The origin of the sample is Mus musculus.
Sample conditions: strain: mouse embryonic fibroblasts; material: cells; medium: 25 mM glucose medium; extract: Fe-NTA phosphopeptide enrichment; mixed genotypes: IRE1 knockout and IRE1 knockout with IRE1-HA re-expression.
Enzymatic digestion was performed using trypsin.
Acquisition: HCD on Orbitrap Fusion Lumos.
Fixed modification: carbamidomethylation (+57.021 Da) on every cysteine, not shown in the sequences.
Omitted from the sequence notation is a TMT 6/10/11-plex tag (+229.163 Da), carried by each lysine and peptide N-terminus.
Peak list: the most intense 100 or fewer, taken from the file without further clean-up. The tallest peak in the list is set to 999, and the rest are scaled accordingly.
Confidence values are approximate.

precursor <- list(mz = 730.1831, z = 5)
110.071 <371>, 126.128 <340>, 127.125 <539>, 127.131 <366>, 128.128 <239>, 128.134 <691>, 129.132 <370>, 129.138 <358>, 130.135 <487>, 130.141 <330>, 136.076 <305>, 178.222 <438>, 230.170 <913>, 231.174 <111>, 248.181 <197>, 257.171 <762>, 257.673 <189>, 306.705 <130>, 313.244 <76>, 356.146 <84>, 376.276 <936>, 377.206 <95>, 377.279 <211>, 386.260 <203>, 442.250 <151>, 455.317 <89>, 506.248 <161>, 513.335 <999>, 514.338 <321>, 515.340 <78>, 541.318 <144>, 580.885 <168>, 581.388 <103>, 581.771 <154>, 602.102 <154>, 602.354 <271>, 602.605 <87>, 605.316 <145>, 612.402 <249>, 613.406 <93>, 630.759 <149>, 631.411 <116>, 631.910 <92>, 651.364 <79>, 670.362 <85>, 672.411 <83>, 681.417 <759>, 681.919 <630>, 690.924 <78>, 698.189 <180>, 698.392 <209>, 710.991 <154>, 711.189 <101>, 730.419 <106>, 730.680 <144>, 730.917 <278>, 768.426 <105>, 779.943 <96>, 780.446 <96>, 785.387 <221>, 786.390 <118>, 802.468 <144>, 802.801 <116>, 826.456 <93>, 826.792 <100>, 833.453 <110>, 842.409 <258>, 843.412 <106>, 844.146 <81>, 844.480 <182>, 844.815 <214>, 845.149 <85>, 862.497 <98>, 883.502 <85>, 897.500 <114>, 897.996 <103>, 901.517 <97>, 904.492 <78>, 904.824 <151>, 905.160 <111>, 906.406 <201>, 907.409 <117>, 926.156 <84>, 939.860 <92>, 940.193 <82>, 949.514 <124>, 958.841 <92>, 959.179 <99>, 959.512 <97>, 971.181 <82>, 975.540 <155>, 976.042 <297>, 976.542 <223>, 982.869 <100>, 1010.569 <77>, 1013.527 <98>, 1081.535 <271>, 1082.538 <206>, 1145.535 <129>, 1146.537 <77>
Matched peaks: y1 +K at 376.276 | y2 +H at 513.335 | y2^2+ at 257.171 | y3 +V at 612.402 | y3^2+ at 306.705 | y5 +SY at 862.497 | y12^2+ at 975.540 | b1 +M(ox) at 377.206 | b2 +E at 506.248 | b3 +V at 605.316 | b6 +EDG at 906.406 | y5-H2O at 844.480 | b2-CH4SO at 442.250 | b3-CH4SO at 541.318 | b4-CH4SO at 670.362 | b5-CH4SO at 785.387 | b6-CH4SO at 842.409 | b9-H3PO4 at 1145.535 | int(PEE) at 356.146 | int(PKPE) at 681.417 | imm. H at 110.071 | imm. Y at 136.076 | tag ion at 230.170 | reporter at 126.128 | reporter at 127.125 | reporter at 127.131 | reporter at 128.128 | reporter at 128.134 | reporter at 129.132 | reporter at 129.138 | reporter at 130.135 | reporter at 130.141 | tag ion isotope at 231.174 | y2^2+ isotope at 257.673 | y1 isotope at 377.279 | y2 isotope at 514.338 | y2 2nd isotope at 515.340 | y3 isotope at 613.406 | b5-CH4SO isotope at 786.390 | b6-CH4SO isotope at 843.412 | b6 isotope at 907.409 | y12^2+ isotope at 976.042 | y12^2+ 2nd isotope at 976.542 | b9-H3PO4 isotope at 1146.537
Rank 1: M(ox)EVEDGLGS(ph)PKPEEIKDFSYVHK [99%]
Calculated monoisotopic mass: 3645.8813 Da | Precursor mass error: -0.6 ppm | Share of listed intensity explained: 63% | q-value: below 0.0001 | Protein: Mediator of RNA polymerase II transcription subunit 13-like (Med13l, Q6JPI3) | Position in protein: 910-932 | Observed mass: 3645.879 Da | Order taken from the database: E4-G6, L7-K11, P12-F18, S19-Y20